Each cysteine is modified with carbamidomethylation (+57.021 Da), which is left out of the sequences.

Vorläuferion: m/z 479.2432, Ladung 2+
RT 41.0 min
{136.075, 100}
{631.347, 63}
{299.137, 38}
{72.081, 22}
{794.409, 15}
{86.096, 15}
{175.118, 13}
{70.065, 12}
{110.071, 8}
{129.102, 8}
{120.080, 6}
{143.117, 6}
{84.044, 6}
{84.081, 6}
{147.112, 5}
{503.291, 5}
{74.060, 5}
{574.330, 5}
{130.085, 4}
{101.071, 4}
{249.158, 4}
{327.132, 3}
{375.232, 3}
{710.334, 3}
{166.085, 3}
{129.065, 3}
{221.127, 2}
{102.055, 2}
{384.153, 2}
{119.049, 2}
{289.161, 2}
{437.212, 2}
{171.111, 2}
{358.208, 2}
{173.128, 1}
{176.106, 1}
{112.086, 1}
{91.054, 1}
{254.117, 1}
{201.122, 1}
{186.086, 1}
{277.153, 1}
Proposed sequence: YYGAQTVR
Confidence: 0.99
Competing matches: none
Mods: none | Theoretical neutral mass: 956.4716 Da | Precursor mass error: +0.3 ppm | Matched intensity: 75% | Cleavages seen: 6 of 7 | Source protein: Fumarate hydratase, mitochondrial (Fh, P97807) | Measured neutral mass: 956.472 Da | Stretches of unproven order: T6-V7
Interpreted peaks: imm(V) 72.081, imm(T) 74.060, imm(Q-17) 84.044, imm(Q) 101.071, imm(R-17) 112.086, int. GA 129.065, imm(Y) 136.075, int. TV-28 173.128, y1 175.118, int. TV 201.122, a2 299.137, b2 327.132, y3-17 358.208, y3 375.232, b3 384.153, y4 503.291, y5 574.330, y6 631.347, y7 794.409

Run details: Taxon: Mus musculus. Recorded for this sample: treatment: proximity labeling with Lamp1 bait. The sample was digested using trypsin. Measured on Q Exactive (HCD).